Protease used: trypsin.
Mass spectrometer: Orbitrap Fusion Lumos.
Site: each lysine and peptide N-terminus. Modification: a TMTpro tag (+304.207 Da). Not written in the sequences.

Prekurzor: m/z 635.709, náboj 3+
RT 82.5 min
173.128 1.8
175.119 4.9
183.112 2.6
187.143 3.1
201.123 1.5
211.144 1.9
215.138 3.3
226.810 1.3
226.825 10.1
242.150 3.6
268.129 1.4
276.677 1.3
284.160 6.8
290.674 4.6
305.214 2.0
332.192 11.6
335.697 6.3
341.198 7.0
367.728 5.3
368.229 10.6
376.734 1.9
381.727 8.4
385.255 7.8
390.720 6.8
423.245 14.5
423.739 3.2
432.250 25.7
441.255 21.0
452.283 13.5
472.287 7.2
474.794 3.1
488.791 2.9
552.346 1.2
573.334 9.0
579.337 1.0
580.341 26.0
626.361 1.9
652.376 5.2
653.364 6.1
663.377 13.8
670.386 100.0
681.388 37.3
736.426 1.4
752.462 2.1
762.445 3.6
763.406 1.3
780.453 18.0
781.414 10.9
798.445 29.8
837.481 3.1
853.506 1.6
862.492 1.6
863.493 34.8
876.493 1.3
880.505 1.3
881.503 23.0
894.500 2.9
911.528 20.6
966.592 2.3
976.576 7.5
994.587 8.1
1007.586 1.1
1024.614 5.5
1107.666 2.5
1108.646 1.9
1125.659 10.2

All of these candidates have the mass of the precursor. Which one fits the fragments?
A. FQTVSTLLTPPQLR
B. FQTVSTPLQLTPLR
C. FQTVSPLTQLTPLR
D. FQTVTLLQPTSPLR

(D)
Tally of matched b and y ions: 6 for A, 7 for B, 7 for C and 17 for D.

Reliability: 0.99
Labelled peaks:
m/z 173.128: TV-CO internal
m/z 175.119: y1+
m/z 183.112: TV-H2O internal
m/z 187.143: TL-CO internal
m/z 201.123: TV internal
m/z 211.144: PL internal
m/z 215.138: TL internal
m/z 242.150: LQ internal
m/z 305.214: tag ion
m/z 335.697: y6++
m/z 368.229: y3-NH3+
m/z 385.255: y3+
m/z 390.720: y7-H2O++
m/z 452.283: b1+
m/z 472.287: y4+
m/z 552.346: a2+
m/z 573.334: y5+
m/z 580.341: b2+
m/z 652.376: y6-H2O+
m/z 653.364: y6-NH3+
m/z 663.377: b3-H2O+
m/z 670.386: y6+
m/z 681.388: b3+
m/z 752.462: a4+
m/z 762.445: b4-H2O+
m/z 780.453: b4+
m/z 781.414: y7-NH3+
m/z 798.445: y7+
m/z 853.506: a5+
m/z 863.493: b5-H2O+
m/z 881.503: b5+
m/z 894.500: y8-NH3+
m/z 911.528: y8+
m/z 966.592: a6+
m/z 976.576: b6-H2O+
m/z 994.587: b6+
m/z 1007.586: y9-NH3+
m/z 1024.614: y9+
m/z 1107.666: b7+
m/z 1125.659: y10+